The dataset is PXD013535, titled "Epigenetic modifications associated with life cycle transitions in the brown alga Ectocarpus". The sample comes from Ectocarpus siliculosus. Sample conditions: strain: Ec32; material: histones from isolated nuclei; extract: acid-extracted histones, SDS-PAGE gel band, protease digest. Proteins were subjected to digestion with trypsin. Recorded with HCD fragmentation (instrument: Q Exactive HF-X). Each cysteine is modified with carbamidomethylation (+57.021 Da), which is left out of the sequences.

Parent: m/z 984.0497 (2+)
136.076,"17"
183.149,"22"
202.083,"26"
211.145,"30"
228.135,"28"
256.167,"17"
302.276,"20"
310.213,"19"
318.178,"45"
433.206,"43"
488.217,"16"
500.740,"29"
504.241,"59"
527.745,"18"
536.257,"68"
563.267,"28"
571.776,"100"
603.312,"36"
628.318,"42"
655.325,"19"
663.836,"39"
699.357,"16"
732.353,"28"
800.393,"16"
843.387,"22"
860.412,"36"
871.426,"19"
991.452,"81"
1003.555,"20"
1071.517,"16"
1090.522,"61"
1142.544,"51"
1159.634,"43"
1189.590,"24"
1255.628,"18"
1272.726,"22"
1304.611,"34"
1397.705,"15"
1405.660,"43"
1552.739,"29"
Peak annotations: 1003.555 y11, 1159.634 y13 +GV, 1272.726 y14 +L, 228.135 b2 +LN
Putative IDs:
* LNLPAWLGVGDALAAVASTK [0.60]
Precursor neutral mass: 1966.085 Da